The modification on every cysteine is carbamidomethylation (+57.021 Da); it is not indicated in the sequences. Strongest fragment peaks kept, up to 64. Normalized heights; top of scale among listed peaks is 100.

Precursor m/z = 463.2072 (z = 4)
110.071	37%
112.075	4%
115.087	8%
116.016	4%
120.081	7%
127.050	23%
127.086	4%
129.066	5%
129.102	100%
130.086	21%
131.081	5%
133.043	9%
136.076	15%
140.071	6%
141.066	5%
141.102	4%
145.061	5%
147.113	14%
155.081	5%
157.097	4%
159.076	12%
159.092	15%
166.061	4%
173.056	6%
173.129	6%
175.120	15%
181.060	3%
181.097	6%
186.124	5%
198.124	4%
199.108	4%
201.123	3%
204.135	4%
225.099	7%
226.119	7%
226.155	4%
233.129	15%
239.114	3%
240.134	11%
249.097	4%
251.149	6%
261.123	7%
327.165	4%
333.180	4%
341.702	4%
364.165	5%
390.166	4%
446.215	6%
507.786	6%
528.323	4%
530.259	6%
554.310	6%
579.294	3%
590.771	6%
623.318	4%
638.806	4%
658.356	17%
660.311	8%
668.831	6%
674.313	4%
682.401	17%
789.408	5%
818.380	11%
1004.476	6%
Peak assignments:
147.113,y1
658.356,y5
818.380,y6
1004.476,y7
173.056,b2
129.102,y1-H2O
130.086,y1-NH3
145.061,a2
110.071,imm H
133.043,imm C(cam)
159.092,imm W
Match: GDPQHSSHWCPEREK
Probability correct: 90%
Modified residues: only the fixed ones; Elemental formula: C77H112N26O26S; Intensity explained: 42%; Bond coverage: 5 of 14; Order taken from the database: G1-D2, P3-H8, P11-E14

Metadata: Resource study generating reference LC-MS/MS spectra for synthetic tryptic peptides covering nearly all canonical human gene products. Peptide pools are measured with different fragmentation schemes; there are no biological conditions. Sample details: run type: standard. Fragmentation technique: HCD. Material: synthetic peptides.